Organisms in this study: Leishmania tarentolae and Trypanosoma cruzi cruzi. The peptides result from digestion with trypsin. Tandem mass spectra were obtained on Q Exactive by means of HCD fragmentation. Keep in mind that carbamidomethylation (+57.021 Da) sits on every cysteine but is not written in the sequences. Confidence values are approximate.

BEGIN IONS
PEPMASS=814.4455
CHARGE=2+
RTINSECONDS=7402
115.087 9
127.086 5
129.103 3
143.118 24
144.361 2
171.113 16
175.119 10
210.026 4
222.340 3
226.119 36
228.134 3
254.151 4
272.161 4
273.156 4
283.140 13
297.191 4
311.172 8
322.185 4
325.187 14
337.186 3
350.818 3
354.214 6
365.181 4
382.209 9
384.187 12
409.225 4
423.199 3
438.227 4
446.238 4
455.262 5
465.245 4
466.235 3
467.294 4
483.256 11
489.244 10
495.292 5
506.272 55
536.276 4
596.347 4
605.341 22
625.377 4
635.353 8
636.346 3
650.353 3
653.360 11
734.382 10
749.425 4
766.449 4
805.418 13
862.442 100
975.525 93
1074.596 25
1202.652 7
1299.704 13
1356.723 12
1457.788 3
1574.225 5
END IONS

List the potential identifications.
GITGPQVLGAEVPSFR (99%)

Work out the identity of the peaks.
175.119  y_1
322.185  y_2
409.225  y_3
506.272  y_4
605.341  y_5
734.382  y_6
805.418  y_7
862.442  y_8
975.525  y_9
1074.596  y_10
1202.652  y_11
1299.704  y_12
650.353  y_12++
1356.723  y_13
1457.788  y_14
171.113  b_2
272.161  b_3
653.360  b_7
766.449  b_8
489.244  y_4-NH3
254.151  b_3-H2O
311.172  b_4-H2O
536.276  b_6-H2O
635.353  b_7-H2O
749.425  b_8-NH3
143.118  a_2
226.119  PQ internal
228.134  QV internal
283.140  GPQ internal
325.187  PQV internal
382.209  GPQV internal
384.187  TGPQ internal
495.292  PQVLG internal

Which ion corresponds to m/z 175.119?
m/z 175.119 corresponds to y_1, i.e. the last residue (R), charge 1+.

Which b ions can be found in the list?
b2, b3, b7 and b8.

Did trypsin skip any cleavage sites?
Missed cleavages: none.

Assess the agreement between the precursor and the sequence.
Expected m/z 814.4438; deviation +2.1 ppm.